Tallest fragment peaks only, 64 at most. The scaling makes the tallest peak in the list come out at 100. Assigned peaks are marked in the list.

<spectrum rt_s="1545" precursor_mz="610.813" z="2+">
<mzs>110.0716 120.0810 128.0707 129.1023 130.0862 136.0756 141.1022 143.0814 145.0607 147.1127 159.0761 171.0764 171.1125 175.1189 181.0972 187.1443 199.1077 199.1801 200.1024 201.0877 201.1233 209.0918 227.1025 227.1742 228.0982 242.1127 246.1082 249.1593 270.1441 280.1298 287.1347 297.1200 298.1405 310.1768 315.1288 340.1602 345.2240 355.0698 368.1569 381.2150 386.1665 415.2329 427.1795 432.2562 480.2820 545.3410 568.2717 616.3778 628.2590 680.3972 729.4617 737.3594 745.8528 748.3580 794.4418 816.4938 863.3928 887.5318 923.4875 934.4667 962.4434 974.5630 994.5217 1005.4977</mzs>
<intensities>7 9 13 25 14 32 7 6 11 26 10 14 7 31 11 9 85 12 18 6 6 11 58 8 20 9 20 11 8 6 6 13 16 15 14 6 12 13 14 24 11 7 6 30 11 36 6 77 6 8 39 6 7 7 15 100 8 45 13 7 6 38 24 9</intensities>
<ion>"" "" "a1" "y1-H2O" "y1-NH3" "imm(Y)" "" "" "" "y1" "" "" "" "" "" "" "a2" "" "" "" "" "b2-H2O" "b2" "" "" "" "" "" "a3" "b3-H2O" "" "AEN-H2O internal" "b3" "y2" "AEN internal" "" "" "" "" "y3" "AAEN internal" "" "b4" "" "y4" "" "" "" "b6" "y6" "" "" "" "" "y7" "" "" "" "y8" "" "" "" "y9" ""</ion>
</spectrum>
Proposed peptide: [+26.0157]-EAAENSLVAYK (high)
Modified residues: an acetaldehyde adduct on the N-terminus
Monoisotopic mass: 1219.6085 Da
Cleavages seen: 9 of 10
Protein: 14-3-3 protein epsilon (YWHAE, P62258)
Organism: Homo sapiens

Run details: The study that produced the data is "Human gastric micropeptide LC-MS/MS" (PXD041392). Organism: Homo sapiens. Sample details: extract: 3-10 kDa ultrafiltration fraction. The digest was prepared with trypsin. Tandem mass spectra were obtained on Orbitrap Fusion Lumos by means of HCD fragmentation.